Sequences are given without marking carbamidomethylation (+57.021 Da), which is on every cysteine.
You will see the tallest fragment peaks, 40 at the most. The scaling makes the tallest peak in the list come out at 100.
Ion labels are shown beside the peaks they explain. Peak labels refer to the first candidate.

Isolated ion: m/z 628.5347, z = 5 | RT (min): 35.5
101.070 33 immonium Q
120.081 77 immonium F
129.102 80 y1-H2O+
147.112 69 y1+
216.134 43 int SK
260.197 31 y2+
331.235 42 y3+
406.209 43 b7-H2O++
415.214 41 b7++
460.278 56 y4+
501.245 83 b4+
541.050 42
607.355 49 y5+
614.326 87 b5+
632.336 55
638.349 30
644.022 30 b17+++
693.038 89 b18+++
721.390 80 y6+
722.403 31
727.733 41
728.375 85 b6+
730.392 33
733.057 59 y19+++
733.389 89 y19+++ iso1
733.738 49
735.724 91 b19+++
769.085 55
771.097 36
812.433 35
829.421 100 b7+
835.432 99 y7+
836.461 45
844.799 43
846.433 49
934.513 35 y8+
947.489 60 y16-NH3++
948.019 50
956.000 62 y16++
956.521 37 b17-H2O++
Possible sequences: {"SRQELNTIASKPPRDHVFQVNNFEALK": "99%"}
Mods: none
Formula: C138H220N42O42
Monoisotopic mass: 3137.6370 Da
Precursor mass error: +0.0 ppm
Bonds covered: 16 of 26
Protein match: Integrin alpha-M (ITGAM, P11215)
Position in protein: 296-322
Measured neutral mass: 3137.637 Da

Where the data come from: Organism: Homo sapiens. Protease for the digest: trypsin. Spectra were acquired by HCD fragmentation.